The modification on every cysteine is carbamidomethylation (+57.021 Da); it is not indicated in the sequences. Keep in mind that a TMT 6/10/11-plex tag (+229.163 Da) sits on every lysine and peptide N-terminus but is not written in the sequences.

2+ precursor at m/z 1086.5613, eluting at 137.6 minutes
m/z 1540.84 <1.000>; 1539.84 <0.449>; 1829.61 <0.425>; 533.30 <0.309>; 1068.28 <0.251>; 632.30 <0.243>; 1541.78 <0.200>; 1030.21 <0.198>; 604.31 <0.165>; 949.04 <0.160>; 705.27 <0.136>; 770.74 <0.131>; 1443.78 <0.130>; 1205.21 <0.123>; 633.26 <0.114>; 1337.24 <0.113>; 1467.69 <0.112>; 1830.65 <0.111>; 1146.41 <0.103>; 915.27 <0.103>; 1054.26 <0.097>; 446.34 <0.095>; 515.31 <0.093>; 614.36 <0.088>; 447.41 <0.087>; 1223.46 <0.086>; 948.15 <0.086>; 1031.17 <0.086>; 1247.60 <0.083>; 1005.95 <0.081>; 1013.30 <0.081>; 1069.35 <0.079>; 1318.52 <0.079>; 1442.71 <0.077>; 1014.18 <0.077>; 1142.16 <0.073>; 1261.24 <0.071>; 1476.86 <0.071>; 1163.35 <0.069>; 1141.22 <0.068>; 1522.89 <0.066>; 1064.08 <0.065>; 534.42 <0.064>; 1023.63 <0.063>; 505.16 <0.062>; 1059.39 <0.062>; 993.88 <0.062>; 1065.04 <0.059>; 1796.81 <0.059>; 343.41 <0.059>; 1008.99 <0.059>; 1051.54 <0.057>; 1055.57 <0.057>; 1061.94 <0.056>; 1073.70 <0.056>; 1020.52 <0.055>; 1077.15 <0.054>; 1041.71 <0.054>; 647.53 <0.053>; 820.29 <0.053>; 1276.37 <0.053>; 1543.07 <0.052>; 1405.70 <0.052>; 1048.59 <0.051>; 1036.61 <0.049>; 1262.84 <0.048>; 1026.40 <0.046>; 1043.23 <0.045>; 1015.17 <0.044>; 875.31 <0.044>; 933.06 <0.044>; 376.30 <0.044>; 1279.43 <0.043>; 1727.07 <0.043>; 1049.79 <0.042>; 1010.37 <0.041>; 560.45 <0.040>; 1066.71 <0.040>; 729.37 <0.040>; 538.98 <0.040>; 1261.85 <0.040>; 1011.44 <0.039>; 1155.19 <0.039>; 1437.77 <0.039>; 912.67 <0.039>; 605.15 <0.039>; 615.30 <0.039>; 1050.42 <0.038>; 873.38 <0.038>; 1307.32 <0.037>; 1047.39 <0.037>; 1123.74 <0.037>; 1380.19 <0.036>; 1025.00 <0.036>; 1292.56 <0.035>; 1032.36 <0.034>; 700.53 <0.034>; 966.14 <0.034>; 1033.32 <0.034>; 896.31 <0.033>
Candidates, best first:
1. IPQQAELVDEDAMSQIR	0.99
Precursor error: -0.7 ppm
Share of listed intensity explained: 16%
Bonds covered: 6 of 16
Source protein: Katanin p80 WD40 repeat-containing subunit B1 (KATNB1, Q9BVA0)
Residues: 476-492
Neutral mass: 2171.108 Da
Order not fixed by the main ion series: P2-E6, V8-D9, A12-R17
Fragment matches:
705.27,y6
820.29,y7
949.04,y8
1163.35,y10
1276.37,y11
1829.61,y16
915.27,y16++
896.31,b6
1223.46,b9
1467.69,b11
1047.39,y9-NH3
1146.41,y10-NH3
1830.65,y16 isotope

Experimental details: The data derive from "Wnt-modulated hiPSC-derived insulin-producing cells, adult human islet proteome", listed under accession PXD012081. The sample derives from Homo sapiens. Sample details: run type: fraction series; material: hiPSC-derived pancreatic endocrine cells and adult pancreatic islets (mixed in TMT pool); extract: basic pH reversed-phase peptide fraction. The protease here was trypsin. Recorded with CID fragmentation (instrument: Orbitrap Fusion). Expect fragment mass errors of up to 0.5 m/z.